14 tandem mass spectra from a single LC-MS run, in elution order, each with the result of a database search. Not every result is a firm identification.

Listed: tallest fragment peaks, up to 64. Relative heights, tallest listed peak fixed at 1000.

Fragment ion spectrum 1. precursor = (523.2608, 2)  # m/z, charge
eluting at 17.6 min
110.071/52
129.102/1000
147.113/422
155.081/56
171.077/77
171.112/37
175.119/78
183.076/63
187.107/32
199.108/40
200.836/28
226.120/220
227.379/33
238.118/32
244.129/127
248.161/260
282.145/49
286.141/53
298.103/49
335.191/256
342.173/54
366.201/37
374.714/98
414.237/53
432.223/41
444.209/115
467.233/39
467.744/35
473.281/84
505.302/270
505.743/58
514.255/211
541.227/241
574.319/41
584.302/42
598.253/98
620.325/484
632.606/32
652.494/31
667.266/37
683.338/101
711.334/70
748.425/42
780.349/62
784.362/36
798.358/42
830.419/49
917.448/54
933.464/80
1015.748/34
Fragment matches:
y_1: 147.113
y_2: 248.161
y_4: 505.302
y_5: 620.325
y_6: 748.425
y_6++: 374.714
b_3: 298.103
b_5: 541.227
b_7: 798.358
y_1-H2O: 129.102
y_6-NH3++: 366.201
b_7-H2O: 780.349
precursor-H2O++: 514.255
Candidates:
* GE[Dehydrated]EKDKETK: tentative, 45%
* GEE[Dehydrated]KDKETK: tentative, 45%

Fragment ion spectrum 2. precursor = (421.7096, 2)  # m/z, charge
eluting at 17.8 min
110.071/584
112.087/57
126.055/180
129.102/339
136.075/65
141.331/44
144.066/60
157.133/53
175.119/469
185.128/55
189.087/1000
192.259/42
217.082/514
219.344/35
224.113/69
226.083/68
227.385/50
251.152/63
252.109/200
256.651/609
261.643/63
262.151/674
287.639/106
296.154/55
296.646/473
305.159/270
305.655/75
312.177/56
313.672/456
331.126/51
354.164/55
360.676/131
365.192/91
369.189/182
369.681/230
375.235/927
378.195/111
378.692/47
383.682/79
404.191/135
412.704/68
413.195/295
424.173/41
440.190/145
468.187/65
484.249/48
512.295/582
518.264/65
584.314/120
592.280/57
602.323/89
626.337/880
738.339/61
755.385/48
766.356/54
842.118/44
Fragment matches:
y_1: 175.119
y_2: 262.151
y_3: 375.235
y_4: 512.295
y_4++: 256.651
y_5: 626.337
y_5++: 313.672
y_6: 755.385
y_6++: 378.195
b_2: 217.082
b_3: 331.126
b_4: 468.187
y_5-NH3++: 305.159
y_6-H2O++: 369.189
y_6-NH3++: 369.681
b_4-NH3++: 226.083
a_2: 189.087
a_4: 440.190
precursor-H2O++: 412.704
precursor-NH3++: 413.195
internal NH-CO: 224.113
internal HL: 251.152
internal NH: 252.109
internal NHL: 365.192
imm(H): 110.071
imm(R-NH3): 112.087
Candidates:
* SENHLSR: confident, 99%

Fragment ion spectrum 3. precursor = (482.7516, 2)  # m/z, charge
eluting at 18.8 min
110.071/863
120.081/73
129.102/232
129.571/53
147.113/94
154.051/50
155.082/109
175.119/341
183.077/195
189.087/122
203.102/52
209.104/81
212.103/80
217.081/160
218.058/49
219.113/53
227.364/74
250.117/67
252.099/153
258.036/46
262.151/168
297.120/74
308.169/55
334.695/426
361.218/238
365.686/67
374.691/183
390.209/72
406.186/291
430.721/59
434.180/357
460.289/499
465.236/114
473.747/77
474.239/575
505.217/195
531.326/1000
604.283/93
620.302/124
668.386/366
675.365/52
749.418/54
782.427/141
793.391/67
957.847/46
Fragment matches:
y_1: 175.119
y_2: 262.151
y_3: 361.218
y_4: 460.289
y_5: 531.326
y_6: 668.386
y_6++: 334.695
y_7: 782.427
b_2: 183.077
b_3: 297.120
b_4: 434.180
b_5: 505.217
b_6: 604.283
a_2: 155.082
a_4: 406.186
precursor-H2O++: 473.747
precursor-NH3++: 474.239
internal HA: 209.104
internal PN: 212.103
imm(H): 110.071
Candidates:
* [Formyl]-GPNHAVVSR: fairly confident, 90%

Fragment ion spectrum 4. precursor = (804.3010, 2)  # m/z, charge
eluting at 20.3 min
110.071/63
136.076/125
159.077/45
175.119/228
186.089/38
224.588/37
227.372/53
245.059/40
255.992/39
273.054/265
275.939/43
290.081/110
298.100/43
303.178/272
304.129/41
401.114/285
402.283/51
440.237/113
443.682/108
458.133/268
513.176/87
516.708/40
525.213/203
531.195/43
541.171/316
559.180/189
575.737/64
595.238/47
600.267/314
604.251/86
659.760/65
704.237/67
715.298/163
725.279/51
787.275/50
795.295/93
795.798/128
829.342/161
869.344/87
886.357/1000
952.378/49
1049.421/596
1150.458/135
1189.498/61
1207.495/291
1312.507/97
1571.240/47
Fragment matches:
y_1: 175.119
y_2: 303.178
y_3: 440.237
y_4: 600.267
y_5: 715.298
y_6: 829.342
y_7: 886.357
y_7++: 443.682
y_8: 1049.421
y_8++: 525.213
y_9: 1150.458
y_9++: 575.737
y_10: 1207.495
y_10++: 604.251
b_2: 273.054
b_3: 401.114
b_4: 458.133
b_5: 559.180
y_7-NH3: 869.344
y_8-NH3++: 516.708
y_10-H2O: 1189.498
y_10-H2O++: 595.238
y_11-NH3++: 659.760
b_5-H2O: 541.171
b_6-H2O: 704.237
a_2: 245.059
precursor-H2O++: 795.295
precursor-NH3++: 795.798
internal GT: 159.077
internal QG: 186.089
imm(H): 110.071
imm(Y): 136.076
Candidates:
* C[Pyro-carbamidomethyl]EQGTYGNDC[Carbamidomethyl]HQR: leaning, 75%

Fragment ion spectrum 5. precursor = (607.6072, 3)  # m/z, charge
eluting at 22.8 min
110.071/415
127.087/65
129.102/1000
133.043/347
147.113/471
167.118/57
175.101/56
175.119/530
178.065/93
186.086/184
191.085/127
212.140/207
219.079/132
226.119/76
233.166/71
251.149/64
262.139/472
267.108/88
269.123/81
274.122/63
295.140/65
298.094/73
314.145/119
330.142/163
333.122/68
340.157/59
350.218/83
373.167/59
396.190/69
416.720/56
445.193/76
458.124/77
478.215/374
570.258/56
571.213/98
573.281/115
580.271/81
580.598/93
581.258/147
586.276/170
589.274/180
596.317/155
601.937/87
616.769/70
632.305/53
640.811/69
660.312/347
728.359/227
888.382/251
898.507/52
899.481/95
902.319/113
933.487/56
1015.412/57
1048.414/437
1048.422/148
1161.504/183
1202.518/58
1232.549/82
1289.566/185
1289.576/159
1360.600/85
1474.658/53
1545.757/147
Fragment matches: no assignments
Candidates: not identified

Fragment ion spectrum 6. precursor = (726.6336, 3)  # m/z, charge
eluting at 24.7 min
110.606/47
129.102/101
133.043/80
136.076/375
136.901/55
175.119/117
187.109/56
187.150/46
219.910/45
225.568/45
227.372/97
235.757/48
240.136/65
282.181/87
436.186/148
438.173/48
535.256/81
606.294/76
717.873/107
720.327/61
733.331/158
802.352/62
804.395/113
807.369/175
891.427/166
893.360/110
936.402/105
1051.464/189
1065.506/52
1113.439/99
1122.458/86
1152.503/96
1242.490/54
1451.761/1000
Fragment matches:
y_3: 436.186
y_4: 535.256
y_5: 606.294
y_6: 720.327
y_7: 807.369
y_8: 936.402
y_10: 1122.458
b_6: 733.331
b_7: 893.360
b_9: 1113.439
b_10: 1242.490
y_1-H2O: 129.102
b_7-H2O++: 438.173
imm(C(cam)): 133.043
imm(Y): 136.076
Candidates:
* YRNPSN[Deamidated]C[Carbamidomethyl]YGEESNAVC[Carbamidomethyl]EK: tentative, 60%
* YRN[Deamidated]PSNC[Carbamidomethyl]YGEESNAVC[Carbamidomethyl]EK: doubtful, 35%

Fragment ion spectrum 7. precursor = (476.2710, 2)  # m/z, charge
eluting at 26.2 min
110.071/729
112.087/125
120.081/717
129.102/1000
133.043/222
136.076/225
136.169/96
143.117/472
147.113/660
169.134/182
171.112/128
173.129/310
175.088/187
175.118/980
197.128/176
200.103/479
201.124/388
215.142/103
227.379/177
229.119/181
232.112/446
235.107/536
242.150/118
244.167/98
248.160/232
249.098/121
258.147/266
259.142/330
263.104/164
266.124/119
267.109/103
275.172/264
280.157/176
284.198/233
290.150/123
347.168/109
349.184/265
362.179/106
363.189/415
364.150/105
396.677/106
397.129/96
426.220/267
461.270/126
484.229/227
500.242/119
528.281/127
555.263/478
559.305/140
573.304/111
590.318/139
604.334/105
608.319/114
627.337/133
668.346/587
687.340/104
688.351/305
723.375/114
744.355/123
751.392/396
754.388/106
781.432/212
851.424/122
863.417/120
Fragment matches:
y_1: 175.118
y_2: 290.150
y_3: 347.168
y_4: 484.229
y_5: 555.263
y_6: 668.346
y_7: 781.432
b_2: 171.112
b_3: 284.198
a_2: 143.117
internal AHG: 266.124
imm(H): 110.071
imm(R-NH3): 112.087
Candidates:
* GLILAHGDR: confident, 99%

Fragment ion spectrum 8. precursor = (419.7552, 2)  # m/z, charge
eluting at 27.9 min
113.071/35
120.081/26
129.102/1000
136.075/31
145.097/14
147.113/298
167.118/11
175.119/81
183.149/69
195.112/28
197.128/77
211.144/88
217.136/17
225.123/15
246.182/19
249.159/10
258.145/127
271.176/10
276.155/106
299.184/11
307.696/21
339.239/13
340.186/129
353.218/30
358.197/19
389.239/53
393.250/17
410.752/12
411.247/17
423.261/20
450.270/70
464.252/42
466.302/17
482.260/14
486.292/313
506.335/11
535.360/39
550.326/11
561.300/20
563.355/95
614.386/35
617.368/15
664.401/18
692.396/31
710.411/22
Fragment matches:
y_1: 147.113
y_4: 486.292
y_6: 710.411
b_3: 353.218
b_4: 482.260
b_6: 692.396
y_1-H2O: 129.102
y_3-H2O: 339.239
b_4-H2O: 464.252
a_6: 664.401
precursor-H2O++: 410.752
internal EIP: 340.186
Candidates:
* KLE[Dehydrated]EIPK: tentative, 50%

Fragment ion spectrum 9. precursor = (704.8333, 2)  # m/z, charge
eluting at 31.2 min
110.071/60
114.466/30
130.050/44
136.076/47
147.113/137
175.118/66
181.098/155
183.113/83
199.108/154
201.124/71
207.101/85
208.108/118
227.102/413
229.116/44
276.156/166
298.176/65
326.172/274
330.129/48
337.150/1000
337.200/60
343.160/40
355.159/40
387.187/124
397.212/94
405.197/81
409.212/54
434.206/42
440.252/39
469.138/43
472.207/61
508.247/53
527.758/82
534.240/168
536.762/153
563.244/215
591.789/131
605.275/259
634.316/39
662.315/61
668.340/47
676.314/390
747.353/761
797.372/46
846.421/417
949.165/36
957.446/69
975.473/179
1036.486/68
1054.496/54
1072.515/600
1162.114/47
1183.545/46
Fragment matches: no assignments
Candidates: no reliable match

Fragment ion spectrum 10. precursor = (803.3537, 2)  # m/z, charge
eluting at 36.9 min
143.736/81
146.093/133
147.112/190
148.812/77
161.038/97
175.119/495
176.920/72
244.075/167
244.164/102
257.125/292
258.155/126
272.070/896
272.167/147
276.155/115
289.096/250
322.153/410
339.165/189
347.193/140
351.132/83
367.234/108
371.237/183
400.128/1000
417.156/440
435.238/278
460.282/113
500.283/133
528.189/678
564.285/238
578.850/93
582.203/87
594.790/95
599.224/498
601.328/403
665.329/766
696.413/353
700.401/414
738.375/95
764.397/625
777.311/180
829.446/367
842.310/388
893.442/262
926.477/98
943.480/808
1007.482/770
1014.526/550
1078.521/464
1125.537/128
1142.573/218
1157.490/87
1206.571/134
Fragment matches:
y_1: 175.119
y_2: 322.153
y_3: 435.238
y_4: 564.285
y_5: 665.329
y_6: 764.397
y_7: 893.442
y_8: 1007.482
y_9: 1078.521
y_10: 1206.571
b_2: 289.096
b_3: 400.128
b_4: 528.189
b_5: 599.224
b_7: 842.310
y_2-CH4SO: 258.155
y_3-CH4SO: 371.237
y_4-CH4SO: 500.283
y_5-CH4SO: 601.328
y_6-CH4SO: 700.401
y_7-CH4SO: 829.446
y_8-CH4SO: 943.480
y_9-CH4SO: 1014.526
y_10-CH4SO: 1142.573
y_10-H2O++: 594.790
b_2-NH3: 272.070
b_5-NH3: 582.203
Candidates:
* C[Carbamidomethyl]QQ[Ammonia-loss]QANEVTEIM[Oxidation]R: tentative, 45%
* C[Carbamidomethyl]QQQ[Ammonia-loss]ANEVTEIM[Oxidation]R: doubtful, 20%
* C[Carbamidomethyl]Q[Ammonia-loss]QQANEVTEIM[Oxidation]R: doubtful, 5%

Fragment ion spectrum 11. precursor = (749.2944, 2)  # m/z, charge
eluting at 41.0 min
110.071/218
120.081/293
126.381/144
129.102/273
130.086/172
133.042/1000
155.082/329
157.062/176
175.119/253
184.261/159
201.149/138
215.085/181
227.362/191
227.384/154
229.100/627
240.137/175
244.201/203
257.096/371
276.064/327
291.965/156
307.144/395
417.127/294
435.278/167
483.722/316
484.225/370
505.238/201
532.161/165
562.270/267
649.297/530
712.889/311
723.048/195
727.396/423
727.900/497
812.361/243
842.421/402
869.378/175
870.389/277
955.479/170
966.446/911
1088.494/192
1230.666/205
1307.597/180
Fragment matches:
y_2: 307.144
y_4: 505.238
y_5: 562.270
y_6: 649.297
y_7: 812.361
y_8: 869.378
y_9: 966.446
y_9++: 483.722
b_2: 257.096
b_3: 417.127
b_4: 532.161
y_1-H2O: 129.102
y_1-NH3: 130.086
a_2: 229.100
imm(C(cam)): 133.042
y_9++ 13C: 484.225
Candidates:
* C[Pyro-carbamidomethyl]IC[Carbamidomethyl]DPGYSGPTC[Carbamidomethyl]K: leaning, 75%

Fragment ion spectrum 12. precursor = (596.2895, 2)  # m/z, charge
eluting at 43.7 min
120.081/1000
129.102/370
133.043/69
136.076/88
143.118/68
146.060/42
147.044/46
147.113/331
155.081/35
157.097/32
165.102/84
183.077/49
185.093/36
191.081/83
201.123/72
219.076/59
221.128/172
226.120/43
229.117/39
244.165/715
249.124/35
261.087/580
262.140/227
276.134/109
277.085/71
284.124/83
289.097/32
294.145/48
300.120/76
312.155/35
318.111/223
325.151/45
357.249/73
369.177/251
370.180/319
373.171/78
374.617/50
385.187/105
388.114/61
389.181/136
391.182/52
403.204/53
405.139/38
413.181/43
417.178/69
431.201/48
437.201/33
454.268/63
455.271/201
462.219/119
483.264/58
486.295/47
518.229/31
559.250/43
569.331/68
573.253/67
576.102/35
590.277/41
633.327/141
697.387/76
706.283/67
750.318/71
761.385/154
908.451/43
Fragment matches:
y_1: 147.113
y_2: 244.165
y_3: 357.249
y_4: 486.295
y_5: 633.327
y_6: 761.385
y_7: 908.451
b_3: 284.124
b_5: 559.250
b_6: 706.283
y_1-H2O: 129.102
y_5-CH4SO: 569.331
y_6-CH4SO: 697.387
b_2-H2O: 183.077
b_4-H2O: 413.181
internal QM[Oxidation]EL: 518.229
imm(F): 120.081
Candidates:
* EAT[Dehydrated]FQM[Oxidation]ELPK: tentative, 50%
* E[Dehydrated]ATFQM[Oxidation]ELPK: tentative, 40%

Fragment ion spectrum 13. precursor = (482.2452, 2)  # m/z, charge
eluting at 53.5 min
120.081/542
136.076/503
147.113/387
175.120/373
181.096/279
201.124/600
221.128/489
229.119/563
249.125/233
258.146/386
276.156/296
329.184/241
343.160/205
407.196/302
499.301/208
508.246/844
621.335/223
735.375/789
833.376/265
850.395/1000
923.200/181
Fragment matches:
y_1: 147.113
y_2: 276.156
y_3: 407.196
y_4: 508.246
y_5: 621.335
y_6: 735.375
y_7: 850.395
b_2: 229.119
b_3: 343.160
y_2-H2O: 258.146
y_7-NH3: 833.376
a_2: 201.124
internal NLT: 329.184
Candidates:
* LDNLTMEK: confident, 99%

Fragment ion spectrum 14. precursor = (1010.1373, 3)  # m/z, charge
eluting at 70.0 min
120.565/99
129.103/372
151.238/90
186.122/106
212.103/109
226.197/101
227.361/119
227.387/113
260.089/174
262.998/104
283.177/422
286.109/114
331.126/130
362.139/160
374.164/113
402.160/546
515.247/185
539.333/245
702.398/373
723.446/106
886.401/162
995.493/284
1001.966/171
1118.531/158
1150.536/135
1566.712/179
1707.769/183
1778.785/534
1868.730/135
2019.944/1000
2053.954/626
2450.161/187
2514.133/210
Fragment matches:
y_20: 2450.161
b_11: 1118.531
b_16: 1707.769
y_1-H2O: 129.103
Candidates:
* YLGADGVDVDIPTDFEGWFFC[Carbamidomethyl]TAFRK at M+2: tentative, 50%

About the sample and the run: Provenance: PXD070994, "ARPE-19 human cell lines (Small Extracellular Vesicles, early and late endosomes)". The sample under study is from Homo sapiens. The study asks how LAMP2A, whose levels decline with aging, affects endosomal maturation, the protein content of endosomes and the exosome pathway in retinal pigment epithelial cells. Wild-type and knockout ARPE-19 cells were compared by label-free proteomics of small extracellular vesicles, early endosomes and late endosomes. The sample: strain: ARPE-19; material: small extracellular vesicles. Digestion protease: trypsin. Spectra were acquired on Q Exactive HF.